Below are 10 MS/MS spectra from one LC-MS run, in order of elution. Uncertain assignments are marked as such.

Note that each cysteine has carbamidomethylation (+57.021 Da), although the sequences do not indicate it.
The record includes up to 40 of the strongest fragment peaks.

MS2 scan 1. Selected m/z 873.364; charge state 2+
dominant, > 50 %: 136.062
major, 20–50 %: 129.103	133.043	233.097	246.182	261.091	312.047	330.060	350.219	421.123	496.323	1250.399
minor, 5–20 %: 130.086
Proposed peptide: MECCGVCHTDLHVK
ID confidence: high
Bonds covered: 4 of 13
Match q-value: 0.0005
Peak identities: 129.10 (y1-H2O), 130.09 (y1-NH3), 133.04 (Imm-C(cam)), 233.10 (a2), 246.18 (y2), 261.09 (b2), 350.22 (LHV internal), 421.12 (b3), 496.32 (y4), 1250.40 (b10)

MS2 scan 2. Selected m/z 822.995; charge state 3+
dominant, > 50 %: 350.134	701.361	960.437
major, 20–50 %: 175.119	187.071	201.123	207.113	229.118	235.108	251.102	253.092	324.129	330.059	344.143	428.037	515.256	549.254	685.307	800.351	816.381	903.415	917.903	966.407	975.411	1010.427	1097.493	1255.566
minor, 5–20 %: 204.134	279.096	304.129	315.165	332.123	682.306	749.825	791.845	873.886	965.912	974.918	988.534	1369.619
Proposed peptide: ADYADSFTENGTHGSDSVES[Phospho]AAR
ID confidence: high
Could also be: ADYADSFTENGTHGSDS[Phospho]VESAAR (very low)
Same sequence; the site is what is uncertain.
Bonds covered: 4 of 22
Protein's organism: Klebsiella pneumoniae
Peak identities (top candidate): 175.12 (y1), 187.07 (b2), 201.12 (VE-CO internal), 207.11 (YA-CO internal), 229.12 (VE internal), 235.11 (YA internal), 251.10 (DY-CO internal), 279.10 (DY internal), 332.12 (b3-H2O), 350.13 (b3), 515.26 (y5-H3PO4), 549.25 (y11-H3PO4²⁺), 685.31 (y14-H3PO4²⁺), 701.36 (y7-H3PO4), 749.83 (y15-H3PO4²⁺), 800.35 (y16-H3PO4²⁺), 816.38 (y8-H3PO4), 873.89 (y17-H3PO4²⁺), 903.42 (y9-H3PO4), 960.44 (y10-H3PO4), 966.41 (y18²⁺), 974.92 (y19-H3PO4²⁺), 975.41 (y19-H3PO4²⁺ 13C), 1010.43 (y20-H3PO4²⁺), 1097.49 (y11-H3PO4), 1255.57 (y13-H3PO4), 1369.62 (y14-H3PO4)

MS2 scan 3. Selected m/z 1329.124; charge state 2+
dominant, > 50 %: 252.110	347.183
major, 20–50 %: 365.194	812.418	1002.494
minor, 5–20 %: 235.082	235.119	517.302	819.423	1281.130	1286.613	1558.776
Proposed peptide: HNLPHNSLNFVFHGGS[Phospho]GSSAQEIK
ID confidence: moderate
Could also be: HNLPHNSLNFVFHGGSGS[Phospho]SAQEIK (very low); HNLPHNSLNFVFHGGSGSS[Phospho]AQEIK (very low)
Same sequence; the site is what is uncertain.
Peak identities (top candidate): 235.08 (b2-NH3), 235.12 (PH internal), 252.11 (b2), 347.18 (b3-H2O), 365.19 (b3), 517.30 (y4), 819.42 (y8), 1002.49 (y11-H3PO4), 1286.61 (y13-H3PO4)

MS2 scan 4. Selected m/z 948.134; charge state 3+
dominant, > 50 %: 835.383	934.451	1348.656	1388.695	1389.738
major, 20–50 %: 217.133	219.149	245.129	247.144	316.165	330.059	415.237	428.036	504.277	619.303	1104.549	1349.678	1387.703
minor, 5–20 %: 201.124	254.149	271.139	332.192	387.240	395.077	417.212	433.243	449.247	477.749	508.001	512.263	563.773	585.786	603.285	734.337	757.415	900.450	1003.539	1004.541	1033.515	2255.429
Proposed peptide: [Acetyl]-M[Oxidation]VAITTTSGTGSEVTPFAVVTDDATGQK
ID confidence: high
Bonds covered: 10 of 27
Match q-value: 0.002
Peak identities: 316.17 (PFA internal), 332.19 (y3), 415.24 (y4-H2O), 417.21 (TPFA internal), 433.24 (y4), 504.28 (y5), 619.30 (y6), 734.34 (y7), 835.38 (y8), 934.45 (y9), 1033.52 (y10), 1104.55 (y11), 1348.66 (y13)

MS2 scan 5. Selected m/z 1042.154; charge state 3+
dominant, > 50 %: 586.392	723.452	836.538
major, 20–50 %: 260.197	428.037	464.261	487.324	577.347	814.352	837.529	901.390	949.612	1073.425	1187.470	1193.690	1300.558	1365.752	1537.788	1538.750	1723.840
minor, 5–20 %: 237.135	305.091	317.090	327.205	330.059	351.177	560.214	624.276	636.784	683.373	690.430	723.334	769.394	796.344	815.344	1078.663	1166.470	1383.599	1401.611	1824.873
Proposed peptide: SSCGSVVHSGDNLTGEGDGDDEIIHVNLLK
ID confidence: very high
Bonds covered: 16 of 29
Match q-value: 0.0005
Protein's organism: Klebsiella pneumoniae
Peak identities: 237.14 (VH internal), 260.20 (y2), 305.09 (SCG internal), 317.09 (b3-H2O), 327.21 (VNL internal), 351.18 (HVN internal), 464.26 (IHVN internal), 487.32 (y4), 560.21 (b6-H2O), 586.39 (y5), 683.37 (y12²⁺), 723.45 (y6), 769.39 (y14²⁺), 796.34 (b8-H2O), 814.35 (b8), 836.54 (y7), 901.39 (b9), 949.61 (y8), 1073.43 (b11), 1078.66 (y9), 1187.47 (b12), 1193.69 (y10), 1300.56 (b13), 1365.75 (y12), 1383.60 (b14-H2O), 1401.61 (b14), 1537.79 (y14), 1723.84 (y16), 1824.87 (y17)

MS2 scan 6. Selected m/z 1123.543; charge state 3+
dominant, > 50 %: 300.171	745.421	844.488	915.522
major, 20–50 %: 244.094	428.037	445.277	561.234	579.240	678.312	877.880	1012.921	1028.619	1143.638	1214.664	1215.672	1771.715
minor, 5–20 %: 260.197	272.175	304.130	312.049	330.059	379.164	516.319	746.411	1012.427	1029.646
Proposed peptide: DAGYTAVIS[Phospho]HRSGETEDATIADLAVGTAAGQIK
ID confidence: very low
Could also be: DAGYTAVISHRS[Phospho]GETEDATIADLAVGTAAGQIK (very low); DAGYTAVISHRSGET[Phospho]EDATIADLAVGTAAGQIK (very low); DAGYTAVISHRSGETEDAT[Phospho]IADLAVGTAAGQIK (very low)
Same sequence; the site is what is uncertain.
Protein's organism: Klebsiella pneumoniae
Peak identities (top candidate): 244.09 (b3), 260.20 (y2), 445.28 (y4), 516.32 (y5), 561.23 (b6-H2O), 579.24 (b6), 678.31 (b7), 745.42 (y8), 844.49 (y9), 877.88 (b16²⁺), 915.52 (y10), 1012.43 (b19-H2O²⁺), 1012.92 (b19-NH3²⁺), 1028.62 (y11), 1143.64 (y12), 1214.66 (y13), 1215.67 (y13 13C)

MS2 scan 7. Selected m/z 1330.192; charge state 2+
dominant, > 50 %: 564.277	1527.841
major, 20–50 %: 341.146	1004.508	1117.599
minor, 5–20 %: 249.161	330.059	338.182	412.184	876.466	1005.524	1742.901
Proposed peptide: LYQPQDATTNPSLILGAAQIPEYR
ID confidence: high
Bonds covered: 6 of 23
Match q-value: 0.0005
Peak identities: 249.16 (a2), 338.18 (y2), 341.15 (PQD internal), 412.18 (PQDA internal), 564.28 (y4), 876.47 (y7), 1004.51 (y9), 1117.60 (y10), 1527.84 (y14)

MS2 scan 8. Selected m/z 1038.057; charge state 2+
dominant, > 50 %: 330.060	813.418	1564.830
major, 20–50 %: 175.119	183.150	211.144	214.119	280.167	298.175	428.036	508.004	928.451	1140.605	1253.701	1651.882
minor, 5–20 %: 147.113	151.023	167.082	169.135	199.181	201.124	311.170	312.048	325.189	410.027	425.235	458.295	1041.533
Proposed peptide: VNPLSPVDLVIDHSVTVDR
ID confidence: very high
Bonds covered: 10 of 18
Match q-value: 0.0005
Peak identities: 175.12 (y1), 183.15 (PL-CO internal), 201.12 (LS internal), 211.14 (PL internal), 214.12 (b2), 280.17 (PLS-H2O internal), 298.18 (PLS internal), 311.17 (b3), 325.19 (NPL internal), 813.42 (y7), 928.45 (y8), 1041.53 (y9), 1140.61 (y10), 1253.70 (y11), 1564.83 (y14), 1651.88 (y15)

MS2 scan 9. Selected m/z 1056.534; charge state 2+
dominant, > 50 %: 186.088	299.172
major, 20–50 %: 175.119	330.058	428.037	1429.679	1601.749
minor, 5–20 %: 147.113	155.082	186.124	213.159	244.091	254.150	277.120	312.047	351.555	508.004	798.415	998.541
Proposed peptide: ANIVIGDNESTSIAEFIYR
ID confidence: high
Bonds covered: 6 of 18
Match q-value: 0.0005
Peak identities: 175.12 (y1), 186.09 (b2), 213.16 (IV internal), 244.09 (NE internal), 277.12 (EF internal), 299.17 (b3), 798.42 (y6), 998.54 (y8), 1601.75 (y14)

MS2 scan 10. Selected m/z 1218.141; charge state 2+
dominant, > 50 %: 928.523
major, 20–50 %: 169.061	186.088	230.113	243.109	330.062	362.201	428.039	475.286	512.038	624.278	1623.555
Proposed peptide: TQGAAAFEGVVIAYEPVWAIGTGK
ID confidence: low
Peak identities: 186.09 (QG internal), 230.11 (b2), 362.20 (y4), 475.29 (y5), 928.52 (y9)

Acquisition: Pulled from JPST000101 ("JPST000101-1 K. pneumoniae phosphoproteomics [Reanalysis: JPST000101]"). The sample under study is from Klebsiella pneumoniae. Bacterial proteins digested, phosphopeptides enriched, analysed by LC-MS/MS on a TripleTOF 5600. Recorded for this sample: extract: phosphopeptide enrichment. Digestion enzyme: trypsin. What were the spectra measured on? TripleTOF 5600.